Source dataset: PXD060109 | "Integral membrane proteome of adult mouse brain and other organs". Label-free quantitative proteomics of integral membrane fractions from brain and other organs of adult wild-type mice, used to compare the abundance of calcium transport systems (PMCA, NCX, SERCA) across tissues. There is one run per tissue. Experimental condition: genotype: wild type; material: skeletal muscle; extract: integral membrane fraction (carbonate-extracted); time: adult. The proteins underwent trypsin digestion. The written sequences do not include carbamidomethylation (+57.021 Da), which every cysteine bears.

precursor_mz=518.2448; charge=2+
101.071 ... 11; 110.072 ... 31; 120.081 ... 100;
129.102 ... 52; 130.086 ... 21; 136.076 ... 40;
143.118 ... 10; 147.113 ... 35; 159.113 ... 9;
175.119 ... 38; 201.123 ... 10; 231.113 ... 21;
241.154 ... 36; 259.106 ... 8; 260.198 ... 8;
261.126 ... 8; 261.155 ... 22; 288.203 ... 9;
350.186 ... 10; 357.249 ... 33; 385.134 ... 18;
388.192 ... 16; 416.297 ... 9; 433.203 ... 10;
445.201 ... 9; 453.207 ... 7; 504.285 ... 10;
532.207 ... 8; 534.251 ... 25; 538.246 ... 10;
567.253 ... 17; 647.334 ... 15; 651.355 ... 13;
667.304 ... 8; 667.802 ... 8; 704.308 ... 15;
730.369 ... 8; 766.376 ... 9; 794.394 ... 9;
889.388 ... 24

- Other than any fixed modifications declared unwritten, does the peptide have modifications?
  The answer is yes: cyclisation to pyroglutamate on the N-terminus and oxidation on M6.

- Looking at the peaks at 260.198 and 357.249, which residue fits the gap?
  Spacing 97.051 -> proline (P), residue mass 97.053.

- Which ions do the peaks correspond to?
  y1 +K: 147.113
y2 +L: 260.198
y3 +P: 357.249
y4 +M[Oxidation]: 504.285
y5 +F: 651.355
y6 +D: 766.376
b4: 385.134
b5 +F: 532.207
b8 +M[Oxidation]PL: 889.388
y1-H2O: 129.102
y1-NH3: 130.086
immonium Q: 101.071
immonium F: 120.081

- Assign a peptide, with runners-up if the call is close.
  1) [Gln->pyro-Glu]-QSADFM[Oxidation]PLK (99%)

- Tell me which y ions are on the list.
  y1, y2, y3, y4, y5 and y6.

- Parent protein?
  Atypical kinase COQ8A, mitochondrial (Coq8a, Q60936), residues 299 to 307.

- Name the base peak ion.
  The ion at m/z 120.081 is immonium F, corresponding to the immonium ion of phenylalanine.